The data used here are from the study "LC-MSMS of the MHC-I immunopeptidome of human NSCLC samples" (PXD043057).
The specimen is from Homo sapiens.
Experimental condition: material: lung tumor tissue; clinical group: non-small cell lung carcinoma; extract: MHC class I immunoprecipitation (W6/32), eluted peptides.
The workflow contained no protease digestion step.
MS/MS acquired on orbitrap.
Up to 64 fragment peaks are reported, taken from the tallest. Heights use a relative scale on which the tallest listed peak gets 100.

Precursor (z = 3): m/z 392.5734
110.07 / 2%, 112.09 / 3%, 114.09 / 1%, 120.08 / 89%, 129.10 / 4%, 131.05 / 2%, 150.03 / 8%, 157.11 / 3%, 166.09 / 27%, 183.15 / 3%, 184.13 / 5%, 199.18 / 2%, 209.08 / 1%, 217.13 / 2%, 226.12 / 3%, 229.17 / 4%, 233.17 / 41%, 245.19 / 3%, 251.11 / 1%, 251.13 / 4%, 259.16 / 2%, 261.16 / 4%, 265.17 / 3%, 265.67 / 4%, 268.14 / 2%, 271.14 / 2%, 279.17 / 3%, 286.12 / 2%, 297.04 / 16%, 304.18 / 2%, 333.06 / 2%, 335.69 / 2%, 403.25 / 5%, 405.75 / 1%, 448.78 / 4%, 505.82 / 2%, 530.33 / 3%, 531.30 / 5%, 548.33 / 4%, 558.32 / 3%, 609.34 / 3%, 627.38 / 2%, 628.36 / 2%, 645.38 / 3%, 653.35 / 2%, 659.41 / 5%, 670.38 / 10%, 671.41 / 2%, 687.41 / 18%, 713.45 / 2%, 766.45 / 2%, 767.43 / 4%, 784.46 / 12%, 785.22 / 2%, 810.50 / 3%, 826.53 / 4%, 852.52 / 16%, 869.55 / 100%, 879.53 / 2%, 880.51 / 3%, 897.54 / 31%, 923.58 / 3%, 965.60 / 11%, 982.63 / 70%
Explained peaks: y(1) at 166.09; y(2) at 279.17; b(2) at 304.18; b(3) at 403.25; b(4) at 531.30; b(5) at 687.41; b(6) at 784.46; b(7) at 897.54; b(8)^2 at 505.82; y(2)-18 at 261.16; b(5)-17 at 670.38; b(5)-17^2 at 335.69; b(6)-18 at 766.45; b(6)-17 at 767.43; b(7)-18 at 879.53; b(7)-17 at 880.51; a(5) at 659.41; a(7) at 869.55; imm(R-17) at 112.09; imm(F) at 120.08
ID: RFVQRPLLF
Assignment confidence: 0.99
Close rivals: none in contention
Modified residues: none | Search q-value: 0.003 | Source protein: G-protein coupled receptor 39 (GPR39, O43194) | Precursor neutral mass: 1174.698 Da